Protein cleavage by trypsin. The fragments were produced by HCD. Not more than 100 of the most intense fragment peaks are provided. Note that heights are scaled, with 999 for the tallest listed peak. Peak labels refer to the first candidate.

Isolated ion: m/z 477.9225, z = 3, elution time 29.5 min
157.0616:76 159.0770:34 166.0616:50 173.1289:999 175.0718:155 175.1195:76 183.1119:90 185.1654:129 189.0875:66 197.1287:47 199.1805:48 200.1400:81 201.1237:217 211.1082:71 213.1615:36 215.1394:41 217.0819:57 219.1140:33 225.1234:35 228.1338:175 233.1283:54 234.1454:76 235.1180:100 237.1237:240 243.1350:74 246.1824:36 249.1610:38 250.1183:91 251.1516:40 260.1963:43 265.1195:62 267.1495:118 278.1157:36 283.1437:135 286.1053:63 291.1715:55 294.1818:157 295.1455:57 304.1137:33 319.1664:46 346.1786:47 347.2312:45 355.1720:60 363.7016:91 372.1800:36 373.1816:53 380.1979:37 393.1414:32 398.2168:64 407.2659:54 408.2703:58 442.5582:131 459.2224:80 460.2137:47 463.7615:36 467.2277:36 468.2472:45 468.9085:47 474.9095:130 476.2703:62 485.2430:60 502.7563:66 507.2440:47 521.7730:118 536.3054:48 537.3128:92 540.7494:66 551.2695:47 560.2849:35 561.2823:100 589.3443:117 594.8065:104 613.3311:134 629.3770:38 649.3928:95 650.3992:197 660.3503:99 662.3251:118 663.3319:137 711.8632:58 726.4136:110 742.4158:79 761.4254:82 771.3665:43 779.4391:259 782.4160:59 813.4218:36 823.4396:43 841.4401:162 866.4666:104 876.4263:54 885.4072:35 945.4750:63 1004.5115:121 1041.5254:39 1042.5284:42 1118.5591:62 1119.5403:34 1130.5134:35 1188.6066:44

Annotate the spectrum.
{"234.15": "y2", "347.23": "y3", "476.27": "y4", "613.33": "y5", "726.41": "y6", "841.44": "y7", "1004.51": "y8", "502.76": "y8(2+)", "1118.56": "y9", "201.12": "b2", "823.44": "y7-H2O", "551.27": "y9-NH3(2+)", "183.11": "b2-H2O", "173.13": "a2", "393.14": "internal-NYD", "467.23": "internal-HELS"}

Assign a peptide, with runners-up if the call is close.
SLLNYDIHELSK (99%)

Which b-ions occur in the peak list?
b2.

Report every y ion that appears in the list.
y2, y3, y4, y5, y6, y7, y8 and y9.

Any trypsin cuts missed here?
Zero.

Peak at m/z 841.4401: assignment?
That peak, m/z 841.4401, is y7: the last 7 residues (DIHELSK), charge 1+.